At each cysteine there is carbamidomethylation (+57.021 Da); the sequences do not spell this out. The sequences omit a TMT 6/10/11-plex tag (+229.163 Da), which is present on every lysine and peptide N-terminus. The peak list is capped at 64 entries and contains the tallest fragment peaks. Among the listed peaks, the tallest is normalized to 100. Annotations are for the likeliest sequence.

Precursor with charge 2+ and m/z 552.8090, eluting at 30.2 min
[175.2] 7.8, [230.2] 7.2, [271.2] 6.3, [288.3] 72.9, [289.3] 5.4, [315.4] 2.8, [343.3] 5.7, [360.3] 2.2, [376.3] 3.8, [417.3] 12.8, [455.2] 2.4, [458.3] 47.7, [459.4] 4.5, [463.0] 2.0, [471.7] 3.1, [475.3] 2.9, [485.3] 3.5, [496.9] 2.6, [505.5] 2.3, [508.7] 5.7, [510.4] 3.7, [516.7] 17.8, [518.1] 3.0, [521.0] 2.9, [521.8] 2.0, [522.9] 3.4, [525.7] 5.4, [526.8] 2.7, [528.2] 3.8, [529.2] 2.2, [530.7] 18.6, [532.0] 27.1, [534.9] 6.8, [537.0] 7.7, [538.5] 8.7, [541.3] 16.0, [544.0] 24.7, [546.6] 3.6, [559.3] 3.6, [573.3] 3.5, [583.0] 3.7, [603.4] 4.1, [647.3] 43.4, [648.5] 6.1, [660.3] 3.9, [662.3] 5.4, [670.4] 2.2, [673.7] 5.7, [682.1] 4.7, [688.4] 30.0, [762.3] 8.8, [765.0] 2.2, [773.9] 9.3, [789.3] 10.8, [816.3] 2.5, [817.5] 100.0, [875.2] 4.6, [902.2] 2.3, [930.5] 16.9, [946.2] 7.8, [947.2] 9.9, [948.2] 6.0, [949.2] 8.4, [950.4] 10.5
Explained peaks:
y1 +R 175.2
y2 +L 288.3
y3 +E 417.3
y5 +TE 647.3
y6 +D 762.3
b1 +L 343.3
b2 +D 458.3
b3 +T 559.3
b4 +E 688.4
b5 +E 817.5
b6 +L 930.5
y2-NH3 271.2
b3-H2O 541.3
b4-H2O 670.4
a1 315.4
parent-H2O²⁺ 544.0
b2 iso1 459.4
Assignment: LDTEELR
How sure: high
PTMs: only the fixed ones
Molecular formula: C44[13C]4H82N11[15N]O17
Calculated monoisotopic mass: 1103.6025 Da
Precursor mass error: +0.8 ppm
Intensity explained: 60%
Bonds covered: 6 of 6
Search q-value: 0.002
Protein: Zinc finger and SCAN domain-containing protein 18 (ZSCAN18, Q8TBC5)
Protein positions: 261-267
Protein's organism: Homo sapiens

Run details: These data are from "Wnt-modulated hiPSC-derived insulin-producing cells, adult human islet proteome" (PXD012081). The sample was taken from Homo sapiens. The sample: run type: fraction series; material: hiPSC-derived pancreatic endocrine cells and adult pancreatic islets (mixed in TMT pool); extract: basic pH reversed-phase peptide fraction. Proteins were digested with trypsin. Tandem mass spectra were obtained on Orbitrap Fusion by means of CID fragmentation. Low-resolution MS/MS; allow 0.5 m/z on fragment masses.